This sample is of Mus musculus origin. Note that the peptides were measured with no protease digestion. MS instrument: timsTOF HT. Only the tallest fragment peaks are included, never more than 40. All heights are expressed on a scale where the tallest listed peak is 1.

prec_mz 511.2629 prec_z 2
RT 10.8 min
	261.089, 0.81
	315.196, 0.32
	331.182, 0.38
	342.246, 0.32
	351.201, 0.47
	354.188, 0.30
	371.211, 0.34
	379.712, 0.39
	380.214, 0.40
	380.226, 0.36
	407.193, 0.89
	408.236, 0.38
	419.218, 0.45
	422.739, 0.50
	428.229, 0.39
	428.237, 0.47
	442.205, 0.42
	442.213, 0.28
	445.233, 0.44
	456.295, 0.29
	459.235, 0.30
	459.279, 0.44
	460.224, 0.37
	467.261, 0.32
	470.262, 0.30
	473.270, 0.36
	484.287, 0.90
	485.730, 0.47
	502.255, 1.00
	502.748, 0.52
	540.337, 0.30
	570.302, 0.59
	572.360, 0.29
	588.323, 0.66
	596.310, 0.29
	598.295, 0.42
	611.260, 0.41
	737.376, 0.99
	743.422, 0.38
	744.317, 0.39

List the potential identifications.
NGLKAMKEM
Assignment confidence: very likely, 95%

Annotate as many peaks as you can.
261.09 → y2-H2O
331.18 → int(KAM)
407.19 → y3
428.23 → b8-NH3 2+
445.23 → y8-H2O 2+
456.30 → a5
460.22 → int(AMKE)
467.26 → b5-NH3
484.29 → b5
502.26 → prec-H2O 2+
502.75 → prec-NH3 2+
598.30 → b6-NH3
737.38 → y6
743.42 → b7

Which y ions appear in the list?
y3 and y6.

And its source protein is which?
Cytochrome P450 2D9 (Cyp2d9, P11714), residues 85 to 93.

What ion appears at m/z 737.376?
The ion at m/z 737.376 is y6, corresponding to the last 6 residues (KAMKEM), charge 1+.

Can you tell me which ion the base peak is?
Ion prec-H2O 2+ is the peak at m/z 502.255: the whole peptide after loss of water.